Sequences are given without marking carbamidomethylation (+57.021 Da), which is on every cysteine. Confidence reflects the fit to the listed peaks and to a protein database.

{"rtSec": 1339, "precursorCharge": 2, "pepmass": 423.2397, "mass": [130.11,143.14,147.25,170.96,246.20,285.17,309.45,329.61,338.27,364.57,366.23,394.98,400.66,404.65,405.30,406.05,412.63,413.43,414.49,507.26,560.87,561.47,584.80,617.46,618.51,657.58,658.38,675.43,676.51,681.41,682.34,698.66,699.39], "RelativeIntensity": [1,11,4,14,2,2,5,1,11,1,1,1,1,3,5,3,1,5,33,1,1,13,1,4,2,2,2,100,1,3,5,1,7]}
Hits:
1. GLNN(+0.98)SIVK (fairly high, 95%)
Mass error: -0.7 ppm
Explained intensity: 83%
Labelled peaks: 675.43 = y6, 414.49 = prec-H2O^2, 170.96 = b2, 561.47 = y5, 143.14 = a2, 338.27 = y6^2, 699.39 = b7, 682.34 = b7-NH3, 147.25 = y1, 681.41 = b7-H2O, 658.38 = y6-NH3, 246.20 = y2, 676.51 = y6 iso1

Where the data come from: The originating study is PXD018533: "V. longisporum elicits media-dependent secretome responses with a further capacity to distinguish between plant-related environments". Species of origin: Verticillium longisporum. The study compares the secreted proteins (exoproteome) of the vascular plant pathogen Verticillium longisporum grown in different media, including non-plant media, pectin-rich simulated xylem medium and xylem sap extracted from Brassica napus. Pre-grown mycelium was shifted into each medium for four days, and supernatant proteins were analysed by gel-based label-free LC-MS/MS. Experimental condition: strain: Vl43; material: culture supernatant (exoproteome); medium: simulated xylem medium; time: 4 days in test medium after 4 days pre-culture. Protease for the digest: trypsin. Which instrument and fragmentation? LTQ Orbitrap Velos and CID. Fragment m/z values are accurate only to about 0.5.